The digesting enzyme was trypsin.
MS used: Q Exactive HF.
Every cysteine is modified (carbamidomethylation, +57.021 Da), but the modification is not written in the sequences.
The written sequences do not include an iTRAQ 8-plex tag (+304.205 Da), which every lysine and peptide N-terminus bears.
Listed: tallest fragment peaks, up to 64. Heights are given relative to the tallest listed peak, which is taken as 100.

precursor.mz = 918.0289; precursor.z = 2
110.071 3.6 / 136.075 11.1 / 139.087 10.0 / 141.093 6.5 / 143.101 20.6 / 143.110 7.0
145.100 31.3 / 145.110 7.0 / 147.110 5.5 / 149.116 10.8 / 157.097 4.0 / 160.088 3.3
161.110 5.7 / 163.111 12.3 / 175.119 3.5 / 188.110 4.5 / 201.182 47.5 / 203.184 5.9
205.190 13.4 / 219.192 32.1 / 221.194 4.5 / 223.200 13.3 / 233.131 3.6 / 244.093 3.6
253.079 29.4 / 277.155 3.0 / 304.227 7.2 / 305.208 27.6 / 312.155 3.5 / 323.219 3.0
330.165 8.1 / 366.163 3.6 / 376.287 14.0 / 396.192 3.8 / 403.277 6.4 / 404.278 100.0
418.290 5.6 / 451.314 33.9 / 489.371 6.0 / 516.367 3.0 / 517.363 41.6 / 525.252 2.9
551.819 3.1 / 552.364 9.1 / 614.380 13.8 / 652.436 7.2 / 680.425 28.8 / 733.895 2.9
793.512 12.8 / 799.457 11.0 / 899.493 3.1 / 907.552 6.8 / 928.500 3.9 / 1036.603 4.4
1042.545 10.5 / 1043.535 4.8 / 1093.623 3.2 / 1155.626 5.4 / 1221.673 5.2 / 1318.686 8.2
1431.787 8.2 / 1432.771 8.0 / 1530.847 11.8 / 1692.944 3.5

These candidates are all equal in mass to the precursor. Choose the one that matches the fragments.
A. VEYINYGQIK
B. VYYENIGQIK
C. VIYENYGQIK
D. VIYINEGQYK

D, which is VIYINEGQYK.

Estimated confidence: almost certain
Assignments:
136.08	immonium Y
244.09	int NE
277.16	int IY
376.29	a1
404.28	b1
451.31	y1
489.37	a2
517.36	b2
614.38	y2
652.44	a3
680.43	b3
793.51	b4
799.46	y4
907.55	b5
928.50	y5
1036.60	b6
1042.55	y6
1093.62	b7
1155.63	y7
1221.67	b8
1318.69	y8
1431.79	y9